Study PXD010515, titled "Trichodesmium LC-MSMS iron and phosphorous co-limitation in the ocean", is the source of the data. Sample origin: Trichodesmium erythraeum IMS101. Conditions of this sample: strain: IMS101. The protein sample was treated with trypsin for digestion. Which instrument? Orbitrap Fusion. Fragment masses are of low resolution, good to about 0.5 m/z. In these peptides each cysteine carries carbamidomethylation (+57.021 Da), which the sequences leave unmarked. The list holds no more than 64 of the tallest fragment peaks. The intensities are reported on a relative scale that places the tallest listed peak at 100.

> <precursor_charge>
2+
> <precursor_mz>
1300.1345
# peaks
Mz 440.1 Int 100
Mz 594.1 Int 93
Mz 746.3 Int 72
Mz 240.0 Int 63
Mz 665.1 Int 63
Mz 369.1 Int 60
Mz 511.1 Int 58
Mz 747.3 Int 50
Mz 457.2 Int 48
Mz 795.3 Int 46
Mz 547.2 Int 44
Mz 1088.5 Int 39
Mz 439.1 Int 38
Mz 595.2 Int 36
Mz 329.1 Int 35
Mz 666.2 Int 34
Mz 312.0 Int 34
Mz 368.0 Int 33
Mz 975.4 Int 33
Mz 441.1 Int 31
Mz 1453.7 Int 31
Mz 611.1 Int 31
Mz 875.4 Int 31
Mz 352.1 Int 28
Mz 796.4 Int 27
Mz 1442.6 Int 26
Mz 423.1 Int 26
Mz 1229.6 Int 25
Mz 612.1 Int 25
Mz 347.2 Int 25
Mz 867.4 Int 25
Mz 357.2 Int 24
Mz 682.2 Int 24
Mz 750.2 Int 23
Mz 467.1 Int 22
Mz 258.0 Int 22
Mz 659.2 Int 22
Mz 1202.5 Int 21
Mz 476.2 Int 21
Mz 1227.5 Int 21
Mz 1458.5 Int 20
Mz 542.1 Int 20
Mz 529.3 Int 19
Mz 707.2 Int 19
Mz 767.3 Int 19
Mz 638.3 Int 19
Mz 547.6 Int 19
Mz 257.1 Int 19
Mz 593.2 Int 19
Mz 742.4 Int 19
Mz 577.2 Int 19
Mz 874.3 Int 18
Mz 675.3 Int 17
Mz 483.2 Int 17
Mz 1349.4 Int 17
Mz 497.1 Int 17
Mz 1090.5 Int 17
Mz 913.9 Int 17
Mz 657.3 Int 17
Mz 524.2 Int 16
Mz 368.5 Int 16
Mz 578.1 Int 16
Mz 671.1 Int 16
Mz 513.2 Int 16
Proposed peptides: {"QQEAATALAEQQQNLTQAQAEAEK": "99%"}
Theoretical neutral mass: 2598.2522 Da
Precursor error: +0.9 ppm
Share of listed intensity explained: 44%
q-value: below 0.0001
Protein: ATP synthase subunit b (atpF, Q112Z4)
Location: 68-91
Organism: Trichodesmium erythraeum
Neutral mass: 2598.254 Da
Assigned peaks: 240.0 is b2-NH3, 257.1 is b2, 258.0 is y2-H2O, 329.1 is y3-H2O, 347.2 is y3, 368.0 is b3-H2O, 369.1 is b3-NH3, 439.1 is b4-H2O, 440.1 is b4-NH3, 441.1 is b4-NH3 13C, 457.2 is b4, 476.2 is y4, 547.2 is y5, 675.3 is y6, 682.2 is b7-H2O, 746.3 is y7, 795.3 is b8-H2O, 867.4 is b9-NH3, 874.3 is y8, 975.4 is y9, 1088.5 is y10, 1202.5 is y11, 1458.5 is y13